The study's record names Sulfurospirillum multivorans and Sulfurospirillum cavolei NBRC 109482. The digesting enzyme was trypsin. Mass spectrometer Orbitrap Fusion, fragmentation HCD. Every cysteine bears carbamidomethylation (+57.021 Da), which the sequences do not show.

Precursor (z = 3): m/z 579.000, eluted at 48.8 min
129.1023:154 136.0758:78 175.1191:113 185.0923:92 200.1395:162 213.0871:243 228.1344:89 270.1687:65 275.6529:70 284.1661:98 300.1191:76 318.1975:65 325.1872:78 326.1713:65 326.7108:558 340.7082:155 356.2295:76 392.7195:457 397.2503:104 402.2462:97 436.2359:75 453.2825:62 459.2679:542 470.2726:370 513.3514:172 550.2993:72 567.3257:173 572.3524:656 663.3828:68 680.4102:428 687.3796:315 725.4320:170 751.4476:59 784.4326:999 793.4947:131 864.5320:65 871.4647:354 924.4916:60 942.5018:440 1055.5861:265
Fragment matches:
- y1 +R, 175.1191
- y4 +GVA, 402.2462
- y5 +G, 459.2679
- y6 +I, 572.3524
- y7 +D, 687.3796
- y8 +P, 784.4326
- y8++, 392.7195
- y9 +S, 871.4647
- y9++, 436.2359
- y10 +A, 942.5018
- y11 +I, 1055.5861
- b2 +NL, 228.1344
- b3 +K, 356.2295
- b4 +N, 470.2726
- b5 +P, 567.3257
- b5++, 284.1661
- b6 +I, 680.4102
- b6++, 340.7082
- b7 +I, 793.4947
- b7++, 397.2503
- b8 +A, 864.5320
- y10-H2O, 924.4916
- b5-NH3, 550.2993
- b5-NH3++, 275.6529
- b6-NH3, 663.3828
- a2, 200.1395
- internal SP, 185.0923
- internal PD, 213.0871
- internal SPD, 300.1191
- internal NPI, 325.1872
- internal PDI, 326.1713
- internal LKNP, 453.2825
Likeliest peptide: NLKNPIIASPDIGGVAR (prob. 99%)
Formula: C76H131N23O23 | Backbone bonds with an ion: 13 of 16 | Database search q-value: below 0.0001 | From protein: Ribose-phosphate pyrophosphokinase (prs, A0AA86AJZ7) | Protein's organism: Sulfurospirillum multivorans | Precursor neutral mass: 1733.978 Da | Stretches of unproven order: N1-L2, G14-A16